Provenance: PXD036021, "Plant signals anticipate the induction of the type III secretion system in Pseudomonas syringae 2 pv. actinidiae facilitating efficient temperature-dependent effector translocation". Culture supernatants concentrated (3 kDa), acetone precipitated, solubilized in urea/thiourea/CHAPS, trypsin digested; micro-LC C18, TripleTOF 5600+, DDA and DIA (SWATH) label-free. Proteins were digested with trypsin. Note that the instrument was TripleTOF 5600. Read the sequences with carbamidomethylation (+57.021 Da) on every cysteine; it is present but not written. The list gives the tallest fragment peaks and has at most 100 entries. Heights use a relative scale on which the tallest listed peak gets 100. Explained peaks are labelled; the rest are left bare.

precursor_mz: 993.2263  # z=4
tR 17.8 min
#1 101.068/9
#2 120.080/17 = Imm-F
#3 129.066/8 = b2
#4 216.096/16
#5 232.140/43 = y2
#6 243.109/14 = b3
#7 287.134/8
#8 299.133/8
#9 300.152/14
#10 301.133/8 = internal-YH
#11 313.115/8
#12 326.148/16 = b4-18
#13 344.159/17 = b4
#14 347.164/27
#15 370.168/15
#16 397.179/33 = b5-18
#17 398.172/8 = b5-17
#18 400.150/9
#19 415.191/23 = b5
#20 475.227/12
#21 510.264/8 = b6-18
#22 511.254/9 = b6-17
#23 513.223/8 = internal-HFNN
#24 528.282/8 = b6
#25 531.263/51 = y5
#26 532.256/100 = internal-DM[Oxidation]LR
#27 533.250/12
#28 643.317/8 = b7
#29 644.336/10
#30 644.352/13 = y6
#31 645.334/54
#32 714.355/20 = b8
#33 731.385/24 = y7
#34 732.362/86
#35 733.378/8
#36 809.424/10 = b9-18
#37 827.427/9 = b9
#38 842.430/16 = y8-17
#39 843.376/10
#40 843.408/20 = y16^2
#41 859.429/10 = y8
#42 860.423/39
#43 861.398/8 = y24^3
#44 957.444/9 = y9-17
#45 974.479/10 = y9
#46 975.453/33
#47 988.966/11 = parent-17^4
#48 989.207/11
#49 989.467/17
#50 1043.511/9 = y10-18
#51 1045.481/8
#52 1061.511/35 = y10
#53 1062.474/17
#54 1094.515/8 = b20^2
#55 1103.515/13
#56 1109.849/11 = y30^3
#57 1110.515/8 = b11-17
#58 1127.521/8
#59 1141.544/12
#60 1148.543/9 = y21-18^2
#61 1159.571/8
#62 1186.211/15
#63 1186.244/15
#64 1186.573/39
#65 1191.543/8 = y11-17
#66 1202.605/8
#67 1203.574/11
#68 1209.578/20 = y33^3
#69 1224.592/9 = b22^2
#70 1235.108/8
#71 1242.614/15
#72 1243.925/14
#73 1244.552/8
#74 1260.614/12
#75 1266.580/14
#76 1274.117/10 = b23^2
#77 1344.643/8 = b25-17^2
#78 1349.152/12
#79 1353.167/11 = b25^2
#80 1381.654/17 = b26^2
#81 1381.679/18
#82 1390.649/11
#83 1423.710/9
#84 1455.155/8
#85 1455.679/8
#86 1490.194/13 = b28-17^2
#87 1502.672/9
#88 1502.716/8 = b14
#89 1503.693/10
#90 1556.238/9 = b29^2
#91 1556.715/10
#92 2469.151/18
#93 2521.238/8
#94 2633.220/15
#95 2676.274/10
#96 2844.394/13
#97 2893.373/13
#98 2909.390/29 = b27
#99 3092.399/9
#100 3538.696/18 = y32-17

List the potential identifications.
* GANTALDALYHFNNPGDM[Oxidation]LRPYVSAGFSDQSIGQNGR, probability 95%
* GANTALDALYHFNNP[Oxidation]GDMLRPYVSAGFSDQSIGQNGR, probability 5%

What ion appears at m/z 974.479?
The peak at m/z 974.479 belongs to y9, i.e. the last 9 residues (DQSIGQNGR), charge 1+.

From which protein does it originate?
OmpA family protein (YA0595_07895, A0AAW4DW74), residues 88 to 124.